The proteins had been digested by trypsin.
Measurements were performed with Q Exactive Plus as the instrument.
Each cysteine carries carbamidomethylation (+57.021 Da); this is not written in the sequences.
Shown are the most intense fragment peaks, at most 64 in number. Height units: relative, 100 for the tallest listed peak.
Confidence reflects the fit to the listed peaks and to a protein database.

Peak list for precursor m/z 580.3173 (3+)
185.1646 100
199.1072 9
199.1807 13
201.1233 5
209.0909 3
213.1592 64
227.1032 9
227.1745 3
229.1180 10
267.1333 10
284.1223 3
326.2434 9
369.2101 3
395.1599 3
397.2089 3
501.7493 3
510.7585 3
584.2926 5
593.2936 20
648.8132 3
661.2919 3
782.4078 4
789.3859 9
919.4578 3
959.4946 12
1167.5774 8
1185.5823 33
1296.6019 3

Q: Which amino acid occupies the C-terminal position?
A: Phenylalanine (F)

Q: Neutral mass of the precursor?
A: Multiplying (m/z − 1.00728) by 3 gives a neutral mass of 1737.930 Da.

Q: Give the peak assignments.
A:
185.16 → a2
199.11 → internal-EP-28
199.18 → internal-LI-28
201.12 → internal-VE-28
209.09 → internal-EP-18
213.16 → b2
227.10 → internal-EP
227.17 → internal-LI
229.12 → internal-VE
267.13 → y2
284.12 → internal-PEG
326.24 → b3
397.21 → internal-PEGI
584.29 → y10-18(2+)
593.29 → y10(2+)
648.81 → y11-18(2+)
661.29 → y5
789.39 → y6
959.49 → y8
1167.58 → y10-18
1185.58 → y10

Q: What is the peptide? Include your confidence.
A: VLIVEPEGIKQEHTF
Estimated confidence: confident

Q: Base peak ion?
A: m/z 185.1646, ion a2, the first 2 residues (VL), charge 1+, minus CO.

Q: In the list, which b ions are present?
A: b2 and b3.

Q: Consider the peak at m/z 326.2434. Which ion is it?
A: The signal at m/z 326.2434 is annotated b3: the first 3 residues (VLI), charge 1+.

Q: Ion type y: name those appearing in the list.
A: y2, y5, y6, y8 and y10.